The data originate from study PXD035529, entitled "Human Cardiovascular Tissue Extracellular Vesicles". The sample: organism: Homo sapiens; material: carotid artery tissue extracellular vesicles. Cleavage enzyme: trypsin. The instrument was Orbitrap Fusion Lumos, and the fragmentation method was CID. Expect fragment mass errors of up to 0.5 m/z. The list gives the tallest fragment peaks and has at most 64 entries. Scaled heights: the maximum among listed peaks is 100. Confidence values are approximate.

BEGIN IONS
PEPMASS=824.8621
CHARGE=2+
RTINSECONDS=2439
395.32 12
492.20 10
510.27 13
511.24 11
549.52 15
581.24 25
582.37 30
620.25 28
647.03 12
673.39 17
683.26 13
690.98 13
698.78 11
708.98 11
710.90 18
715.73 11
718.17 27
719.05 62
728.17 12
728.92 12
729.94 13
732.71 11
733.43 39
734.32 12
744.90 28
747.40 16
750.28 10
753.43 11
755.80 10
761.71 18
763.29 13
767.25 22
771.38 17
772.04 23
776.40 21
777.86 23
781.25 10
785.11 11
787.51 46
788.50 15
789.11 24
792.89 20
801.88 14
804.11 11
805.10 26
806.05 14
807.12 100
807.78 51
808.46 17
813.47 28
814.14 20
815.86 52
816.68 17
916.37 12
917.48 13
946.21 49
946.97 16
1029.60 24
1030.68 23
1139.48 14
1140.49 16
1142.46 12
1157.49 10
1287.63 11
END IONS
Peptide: AM[+31.9898]QEQLENYDFTK
Certainty: strong
Other candidates: none close
Modifications: dioxidation on M2; Molecular formula: C70H105N17O27S; Error: +0.6 ppm; Share of listed intensity explained: 23%; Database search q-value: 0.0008; Protein match: EH domain-containing protein 4 (EHD4, Q9H223); Location: 361-373; Neutral mass: 1647.710 Da; Stretches of unproven order: A1-E4, F11-K13
Ion assignments:
- y3, 395.32
- b4, 492.20
- y4, 510.27
- b5, 620.25
- y5, 673.39
- b6, 733.43
- b6 isotope, 734.32
- y6, 787.51
- y6 isotope, 788.50
- prec-H2O²⁺, 815.86
- y7, 916.37
- y8, 1029.60
- b9, 1139.48
- y9, 1157.49